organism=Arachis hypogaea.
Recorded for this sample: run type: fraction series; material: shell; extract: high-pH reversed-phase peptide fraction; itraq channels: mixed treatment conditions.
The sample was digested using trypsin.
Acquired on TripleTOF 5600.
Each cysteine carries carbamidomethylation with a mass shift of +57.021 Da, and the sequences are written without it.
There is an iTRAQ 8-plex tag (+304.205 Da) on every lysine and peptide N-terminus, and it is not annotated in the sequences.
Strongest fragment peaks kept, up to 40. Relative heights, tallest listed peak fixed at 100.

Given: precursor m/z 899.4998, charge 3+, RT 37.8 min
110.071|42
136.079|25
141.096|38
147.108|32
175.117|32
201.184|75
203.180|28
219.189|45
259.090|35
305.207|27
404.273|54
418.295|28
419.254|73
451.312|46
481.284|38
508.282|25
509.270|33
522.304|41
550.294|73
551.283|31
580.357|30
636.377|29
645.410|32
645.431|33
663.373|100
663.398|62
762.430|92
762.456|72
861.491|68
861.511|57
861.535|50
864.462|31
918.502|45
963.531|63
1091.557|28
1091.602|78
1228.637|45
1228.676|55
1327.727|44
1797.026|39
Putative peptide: NMLVVPPGSGIVHQVNLEYLGR
Estimated probability: 99%
Other contenders: none
Calculated monoisotopic mass: 2695.4786 Da
Bond coverage: 12 of 21
Observed mass: 2695.478 Da
Residues the ladder does not order: P6-I11, N16-E18, Y19-G21
Peak labels:
| m/z | ion |
|---|---|
| 110.071 | imm(H) |
| 136.079 | imm(Y) |
| 175.117 | y1+ |
| 419.254 | b1+ |
| 508.282 | y4+ |
| 509.270 | int PPGSGI |
| 522.304 | a2+ |
| 550.294 | b2+ |
| 663.373 | b3+ |
| 762.456 | b4+ |
| 861.511 | b5+ |
| 864.462 | y7+ |
| 918.502 | y17++ |
| 963.531 | y8+ |
| 1091.602 | y9+ |
| 1228.637 | y10+ |
| 1327.727 | y11+ |